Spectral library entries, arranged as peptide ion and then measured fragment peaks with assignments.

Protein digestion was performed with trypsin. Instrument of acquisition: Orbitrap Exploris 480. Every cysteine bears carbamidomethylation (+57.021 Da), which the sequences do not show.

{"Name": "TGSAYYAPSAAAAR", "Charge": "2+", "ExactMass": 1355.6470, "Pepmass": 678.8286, "ms2": [[129.102, 5222], [136.076, 6248, "immonium Y"], [142.089, 1407], [143.082, 1421, "internal-AA"], [147.112, 2278], [152.517, 1311], [156.008, 1330], [159.077, 2203, "b2"], [175.119, 6114, "y1"], [175.816, 1464], [185.130, 1487], [215.141, 1623], [228.099, 2077, "b3-H2O"], [246.108, 2250, "b3"], [299.134, 3487, "b4-H2O"], [365.917, 1532], [451.247, 1585], [492.723, 1471], [635.102, 3876], [638.263, 1737], [643.356, 8228, "y7"], [649.328, 1956], [714.388, 6717, "y8"], [853.401, 1714], [877.454, 10000, "y9"], [1040.517, 4019, "y10"], [1105.935, 1672], [1285.516, 1829]]}
Confidence: secure

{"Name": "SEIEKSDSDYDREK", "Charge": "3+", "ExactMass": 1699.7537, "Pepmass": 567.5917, "ms2": [[120.081, 668], [126.055, 1744], [127.087, 596], [129.103, 9832, "y1-H2O"], [130.087, 1050, "y1-NH3"], [136.076, 3483, "immonium Y"], [147.114, 2557, "y1"], [154.051, 1970], [155.082, 573], [158.093, 579], [158.965, 735], [171.077, 2485], [175.119, 2462], [189.088, 10000, "a2"], [197.130, 566], [199.072, 560, "b2-H2O"], [209.140, 1716], [215.140, 1390, "internal-EI-CO"], [217.083, 7420, "b2"], [218.149, 611], [226.538, 2855], [226.570, 1687], [237.135, 930], [240.135, 2935], [243.134, 808, "internal-EI"], [258.146, 876, "y2-H2O"], [330.165, 614, "b3"], [355.677, 2072, "y5++"], [432.256, 1637, "y3"], [456.709, 879, "y7++"], [495.567, 826, "y12+++"], [518.409, 574], [532.580, 762], [547.286, 1519, "y4"], [549.250, 748], [551.267, 680], [557.735, 980, "y9++"], [558.243, 757], [558.773, 731], [582.255, 582], [612.780, 1370, "y10-H2O++"], [613.269, 1090, "y10-NH3++"], [621.787, 4211, "y10++"], [662.264, 766], [677.302, 2518, "y11-H2O++"], [686.304, 4028, "y11++"], [710.348, 3173, "y5"], [733.846, 726, "y12-H2O++"], [742.850, 4338, "y12++"], [798.367, 689, "y13-H2O++"], [807.382, 1007, "y13++"], [825.371, 1221, "y6"], [860.414, 832], [896.412, 1584], [912.407, 2425, "y7"], [986.371, 693], [995.472, 602], [1027.434, 1630, "y8"], [1028.451, 704], [1029.427, 620], [1096.456, 880, "y9-H2O"], [1114.474, 4719, "y9"], [1242.574, 1214, "y10"], [1243.550, 951]]}
Confidence: secure